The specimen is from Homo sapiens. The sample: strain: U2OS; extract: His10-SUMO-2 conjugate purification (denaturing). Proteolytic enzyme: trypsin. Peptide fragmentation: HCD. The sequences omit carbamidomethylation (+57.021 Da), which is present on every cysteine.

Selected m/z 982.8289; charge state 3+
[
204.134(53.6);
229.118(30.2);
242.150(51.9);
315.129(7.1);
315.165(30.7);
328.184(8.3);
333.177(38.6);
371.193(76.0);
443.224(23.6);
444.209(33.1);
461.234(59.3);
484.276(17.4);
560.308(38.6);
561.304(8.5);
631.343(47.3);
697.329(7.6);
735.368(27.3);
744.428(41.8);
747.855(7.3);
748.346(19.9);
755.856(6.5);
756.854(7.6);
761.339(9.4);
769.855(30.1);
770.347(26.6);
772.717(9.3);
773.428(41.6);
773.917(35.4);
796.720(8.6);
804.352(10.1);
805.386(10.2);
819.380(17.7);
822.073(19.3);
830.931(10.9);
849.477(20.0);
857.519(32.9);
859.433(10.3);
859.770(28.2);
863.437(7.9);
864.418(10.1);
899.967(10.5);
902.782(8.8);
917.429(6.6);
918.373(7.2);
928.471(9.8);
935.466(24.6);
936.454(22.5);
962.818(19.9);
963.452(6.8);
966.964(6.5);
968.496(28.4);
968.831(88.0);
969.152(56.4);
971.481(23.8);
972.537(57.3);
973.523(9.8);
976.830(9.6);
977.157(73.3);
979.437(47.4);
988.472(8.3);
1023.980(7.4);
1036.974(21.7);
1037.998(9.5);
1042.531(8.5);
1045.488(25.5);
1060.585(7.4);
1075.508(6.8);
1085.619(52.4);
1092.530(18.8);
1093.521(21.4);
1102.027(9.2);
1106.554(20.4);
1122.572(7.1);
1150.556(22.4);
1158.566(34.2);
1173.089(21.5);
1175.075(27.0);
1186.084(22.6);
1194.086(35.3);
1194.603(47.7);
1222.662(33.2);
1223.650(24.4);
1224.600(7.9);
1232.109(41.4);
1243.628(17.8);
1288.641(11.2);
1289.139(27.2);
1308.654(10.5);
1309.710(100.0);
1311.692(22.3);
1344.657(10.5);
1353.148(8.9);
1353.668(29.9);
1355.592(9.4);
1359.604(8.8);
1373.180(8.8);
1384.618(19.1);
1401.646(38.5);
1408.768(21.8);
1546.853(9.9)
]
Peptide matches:
1. (carb)-VVEINHEDLGHDHVSHLDILAVQEGK (0.99)
Mods: carbamylation on the N-terminus | Calculated mass: 2945.4631 Da | Precursor mass error: +0.6 ppm | Explained intensity: 66%
Assignments:
204.13: y2+
229.12: internal-VE
242.15: b2+
315.13: internal-QEG
315.17: y3-H2O+
333.18: y3+
371.19: b3+
443.22: y4-H2O+
444.21: y4-NH3+
461.23: y4+
484.28: b4+
560.31: y5+
631.34: y6+
735.37: b6+
744.43: y7+
761.34: b13-NH3++
769.86: b13++
773.43: y14++
819.38: b14++
830.93: y15++
857.52: y8+
859.43: y23+++
859.77: y23+++ isotope
864.42: b7+
935.47: y25+++
972.54: y9+
976.83: precursor-H2O+++
977.16: precursor-NH3+++
979.44: b8+
1036.97: b18-NH3++
1045.49: b18++
1075.51: b9-NH3+
1085.62: y10+
1092.53: b9+
1093.52: b19-NH3++
1102.03: b19++
1106.55: y20++
1158.57: b20++
1175.08: y21++
1194.09: b21++
1222.66: y11+
1232.11: y22++
1243.63: b22++
1288.64: y23++
1289.14: y23++ isotope
1309.71: y12+
1344.66: y24-NH3++
1353.15: y24++
1384.62: b12-NH3+
1401.65: b12+
1408.77: y13+